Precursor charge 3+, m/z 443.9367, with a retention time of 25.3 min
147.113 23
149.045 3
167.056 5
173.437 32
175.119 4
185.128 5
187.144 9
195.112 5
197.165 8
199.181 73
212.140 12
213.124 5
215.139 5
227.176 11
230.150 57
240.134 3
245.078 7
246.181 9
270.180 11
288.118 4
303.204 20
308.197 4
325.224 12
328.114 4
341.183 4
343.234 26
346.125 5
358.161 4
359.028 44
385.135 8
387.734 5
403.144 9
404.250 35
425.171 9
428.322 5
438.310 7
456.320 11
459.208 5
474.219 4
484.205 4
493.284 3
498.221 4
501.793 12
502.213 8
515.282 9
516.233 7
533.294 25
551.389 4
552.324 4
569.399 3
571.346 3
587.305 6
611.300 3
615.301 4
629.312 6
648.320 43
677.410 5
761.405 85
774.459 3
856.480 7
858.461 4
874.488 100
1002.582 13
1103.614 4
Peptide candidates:
1. IITKIIDETGVK | 99%
Formula: C60H108N14O19
Monoisotopic mass: 1328.7915 Da
Share of listed intensity explained: 75%
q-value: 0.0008
Taxon: Clostridioides difficile
Order taken from the database: none
Labelled peaks:
  147.113 y1
  187.144 IT-CO internal
  199.181 a2
  212.140 TK-H2O internal
  215.139 IT internal
  227.176 b2
  230.150 TK internal
  245.078 DE internal
  246.181 y2
  288.118 ETG internal
  303.204 y3
  325.224 ITK-H2O internal
  328.114 DET-H2O internal
  343.234 ITK internal
  346.125 DET internal
  358.161 IDE internal
  403.144 DETG internal
  404.250 y4
  428.322 a4
  438.310 b4-H2O
  456.320 b4
  459.208 IDET internal
  493.284 y9-NH3²⁺
  501.793 y9²⁺
  515.282 y5-H2O
  533.294 y5
  551.389 b5-H2O
  552.324 y10²⁺
  569.399 b5
  648.320 y6
  761.405 y7
  856.480 y8-H2O
  874.488 y8
  1002.582 y9

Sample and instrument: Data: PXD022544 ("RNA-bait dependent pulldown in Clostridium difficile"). This one is from Clostridioides difficile 630. Experimental condition: strain: 630; material: cell lysate; extract: RNA-bait pull-down eluate (streptavidin beads). The sample was digested using trypsin. Run on Orbitrap Fusion, fragmented with HCD.